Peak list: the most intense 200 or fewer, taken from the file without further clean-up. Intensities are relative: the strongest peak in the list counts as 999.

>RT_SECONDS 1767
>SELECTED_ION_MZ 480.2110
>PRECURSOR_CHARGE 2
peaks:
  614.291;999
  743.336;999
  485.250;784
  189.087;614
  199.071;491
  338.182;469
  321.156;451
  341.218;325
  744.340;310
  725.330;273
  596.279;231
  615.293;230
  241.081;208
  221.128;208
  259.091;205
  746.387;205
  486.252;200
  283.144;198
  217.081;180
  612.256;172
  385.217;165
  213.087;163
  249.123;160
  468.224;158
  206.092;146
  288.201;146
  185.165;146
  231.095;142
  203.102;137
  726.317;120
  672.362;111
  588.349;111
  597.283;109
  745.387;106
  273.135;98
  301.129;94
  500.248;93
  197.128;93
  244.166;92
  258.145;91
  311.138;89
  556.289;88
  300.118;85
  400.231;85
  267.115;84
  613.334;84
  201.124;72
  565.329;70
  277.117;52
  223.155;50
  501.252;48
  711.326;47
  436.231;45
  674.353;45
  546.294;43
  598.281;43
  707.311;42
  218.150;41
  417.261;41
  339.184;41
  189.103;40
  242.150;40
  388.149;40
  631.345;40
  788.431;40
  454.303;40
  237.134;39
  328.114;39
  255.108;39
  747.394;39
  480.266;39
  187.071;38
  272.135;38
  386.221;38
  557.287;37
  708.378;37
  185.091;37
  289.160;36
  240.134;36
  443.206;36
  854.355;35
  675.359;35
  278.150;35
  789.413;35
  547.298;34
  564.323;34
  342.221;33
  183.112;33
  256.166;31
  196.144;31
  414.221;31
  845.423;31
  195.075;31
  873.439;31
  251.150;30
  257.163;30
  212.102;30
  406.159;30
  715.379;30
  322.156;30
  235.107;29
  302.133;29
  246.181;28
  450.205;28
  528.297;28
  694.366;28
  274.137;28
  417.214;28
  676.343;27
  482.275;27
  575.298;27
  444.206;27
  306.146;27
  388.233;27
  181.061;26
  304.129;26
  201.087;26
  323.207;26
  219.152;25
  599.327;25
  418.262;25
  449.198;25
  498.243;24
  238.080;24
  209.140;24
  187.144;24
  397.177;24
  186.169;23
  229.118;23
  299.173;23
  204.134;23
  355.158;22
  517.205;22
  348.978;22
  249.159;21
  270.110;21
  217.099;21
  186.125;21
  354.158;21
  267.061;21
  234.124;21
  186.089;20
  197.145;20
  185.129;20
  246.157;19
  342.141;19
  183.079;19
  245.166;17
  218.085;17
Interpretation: DTEEFYR (confidence 99%)
Theoretical neutral mass: 958.4032 Da
Precursor error: +4.4 ppm
Bond coverage: 4 of 6
Protein: Cilia- and flagella-associated protein 53 (LMXM_23_1450, E9AWH7)
Measured neutral mass: 958.407 Da
Residues whose order the peaks leave open: D1-T2, Y6-R7
Fragment matches: 614.291 (y4); 743.336 (y5); 485.250 (y3); 189.087 (a2); 199.071 (b2-H2O); 338.182 (y2); 321.156 (y2-NH3); 744.340 (y5 isotope); 725.330 (y5-H2O); 596.279 (y4-H2O); 615.293 (y4 isotope); 241.081 (int(EE-H2O)); 259.091 (int(EE)); 486.252 (y3 isotope); 283.144 (int(FY-CO)); 217.081 (b2); 213.087 (int(TE-H2O)); 249.123 (int(EF-CO)); 468.224 (y3-NH3); 231.095 (int(TE)); 203.102 (int(TE-CO)); 597.283 (y4-H2O isotope); 311.138 (int(FY)); 277.117 (int(EF)); 598.281 (y4-H2O 2nd isotope); 339.184 (y2 isotope); 388.149 (int(EEF-H2O)); 328.114 (b3-H2O); 406.159 (int(EEF)); 322.156 (y2-NH3 isotope); 218.085 (b2 isotope)

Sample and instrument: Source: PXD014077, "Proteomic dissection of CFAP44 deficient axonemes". Source species: Leishmania mexicana MHOM/GT/2001/U1103. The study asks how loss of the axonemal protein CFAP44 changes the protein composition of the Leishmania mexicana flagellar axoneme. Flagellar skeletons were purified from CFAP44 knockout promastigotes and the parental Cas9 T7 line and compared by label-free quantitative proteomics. Sample conditions: strain: MHOM/GT/2001/U1103 Cas9 T7; material: flagellar skeletons (axonemes) of promastigotes; genotype: parental (Cas9 T7); extract: detergent- and salt-insoluble flagellar skeleton fraction. The digest was prepared with trypsin. Fragmentation was carried out by HCD, with Q Exactive as the instrument.